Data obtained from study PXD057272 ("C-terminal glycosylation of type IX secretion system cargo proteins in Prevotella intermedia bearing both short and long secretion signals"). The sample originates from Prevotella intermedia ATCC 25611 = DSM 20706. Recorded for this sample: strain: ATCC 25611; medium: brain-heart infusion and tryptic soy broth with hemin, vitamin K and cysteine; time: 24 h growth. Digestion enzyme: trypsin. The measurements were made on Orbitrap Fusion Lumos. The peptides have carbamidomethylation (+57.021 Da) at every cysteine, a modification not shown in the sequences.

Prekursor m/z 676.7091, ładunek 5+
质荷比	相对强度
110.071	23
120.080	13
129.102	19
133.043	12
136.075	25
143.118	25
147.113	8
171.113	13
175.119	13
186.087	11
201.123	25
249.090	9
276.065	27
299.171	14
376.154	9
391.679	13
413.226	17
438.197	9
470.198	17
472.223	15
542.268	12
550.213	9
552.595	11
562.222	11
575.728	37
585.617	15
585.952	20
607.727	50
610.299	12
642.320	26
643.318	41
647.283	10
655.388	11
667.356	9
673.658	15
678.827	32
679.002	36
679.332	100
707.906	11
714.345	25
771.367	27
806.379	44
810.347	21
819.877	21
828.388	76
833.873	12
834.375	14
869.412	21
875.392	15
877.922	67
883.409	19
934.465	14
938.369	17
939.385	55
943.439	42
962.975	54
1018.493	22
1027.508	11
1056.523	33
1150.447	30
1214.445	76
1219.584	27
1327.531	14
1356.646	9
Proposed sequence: M[Oxidation]EVRDYECDIQGIVNNAHYLHYTEHTR
Match confidence: secure, 99%
Modified residues: oxidation on M1
Mass error: -1.6 ppm
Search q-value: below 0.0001
Precursor neutral mass: 3378.509 Da
Residues the ladder does not order: M1-V3, R4-D5, H25-T26
Fragment matches: 175.119 (y1+); 413.226 (y3+); 542.268 (y4+); 643.318 (y5+); 806.379 (y6+); 943.439 (y7+); 472.223 (y7++); 1056.523 (y8+); 1219.584 (y9+); 610.299 (y9++); 1356.646 (y10+); 678.827 (y10++); 714.345 (y11++); 771.367 (y12++); 828.388 (y13++); 552.595 (y13+++); 877.922 (y14++); 585.617 (y14+++); 934.465 (y15++); 962.975 (y16++); 642.320 (y16+++); 376.154 (b3+); 647.283 (b5+); 810.347 (b6+); 939.385 (b7+); 470.198 (b7++); 550.213 (b8++); 1214.445 (b9+); 607.727 (b9++); 1327.531 (b10+); 819.877 (y13-NH3++); 869.412 (y14-NH3++); 1018.493 (y17-NH3++); 875.392 (b7-CH4SO+); 1150.447 (b9-CH4SO+); 249.090 (a2+); 143.118 (internal GI-CO); 171.113 (internal GI); 186.087 (internal QG); 276.065 (internal CD); 299.171 (internal IQG); 110.071 (imm. H); 133.043 (imm. C(cam)); 136.075 (imm. Y); 585.952 (y14+++ isotope)